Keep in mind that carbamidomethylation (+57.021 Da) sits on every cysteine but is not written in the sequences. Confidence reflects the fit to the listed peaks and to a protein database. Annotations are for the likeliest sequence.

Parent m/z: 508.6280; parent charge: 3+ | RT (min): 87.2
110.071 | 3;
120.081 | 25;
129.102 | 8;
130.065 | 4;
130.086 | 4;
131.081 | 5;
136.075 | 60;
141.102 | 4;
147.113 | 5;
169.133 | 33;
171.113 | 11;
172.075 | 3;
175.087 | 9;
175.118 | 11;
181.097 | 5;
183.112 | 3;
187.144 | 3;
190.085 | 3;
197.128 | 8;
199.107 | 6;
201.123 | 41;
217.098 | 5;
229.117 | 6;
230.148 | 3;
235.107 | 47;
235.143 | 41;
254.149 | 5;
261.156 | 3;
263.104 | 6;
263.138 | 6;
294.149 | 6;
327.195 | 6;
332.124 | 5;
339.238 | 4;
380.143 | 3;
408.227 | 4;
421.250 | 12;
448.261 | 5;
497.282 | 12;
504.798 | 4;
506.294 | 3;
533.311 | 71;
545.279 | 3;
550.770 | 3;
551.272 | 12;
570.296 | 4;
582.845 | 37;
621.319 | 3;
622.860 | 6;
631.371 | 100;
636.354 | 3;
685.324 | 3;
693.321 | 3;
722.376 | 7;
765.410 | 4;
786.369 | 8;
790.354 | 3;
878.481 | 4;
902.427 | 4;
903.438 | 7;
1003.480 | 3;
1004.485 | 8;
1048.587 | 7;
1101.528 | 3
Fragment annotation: 175.118 = y1; 497.282 = y4; 327.195 = y5 2+; 448.261 = y7 2+; 504.798 = y8 2+; 533.311 = y9 2+; 582.845 = y10 2+; 631.371 = y11 2+; 421.250 = y11 3+; 263.138 = b2; 636.354 = y5-NH3; 878.481 = y7-NH3; 1048.587 = y9-NH3; 622.860 = y11-NH3 2+; 235.143 = a2; 169.133 = int VP-CO; 171.113 = int GL; 197.128 = int VP; 254.149 = int PVG; 136.075 = imm Y
Likeliest peptide: YVPVGLLERPPQR (confidence 99%)
Modifications: none; Intensity explained: 59%; Bond coverage: 8 of 12; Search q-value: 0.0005; Precursor neutral mass: 1522.862 Da; Order not fixed by the main ion series: Y1-V2, L7-E8, P10-Q12

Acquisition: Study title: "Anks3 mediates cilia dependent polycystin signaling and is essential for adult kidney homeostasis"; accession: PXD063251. The specimen is from Mus musculus. Sample details: strain: Pkd1 flox/flox; Pax8rtTA; TetOCre; material: primary kidney cell culture; extract: anti-Anks3 immunoprecipitate, 75 kDa gel band. The proteins underwent trypsin digestion. Which instrument? Q Exactive Plus.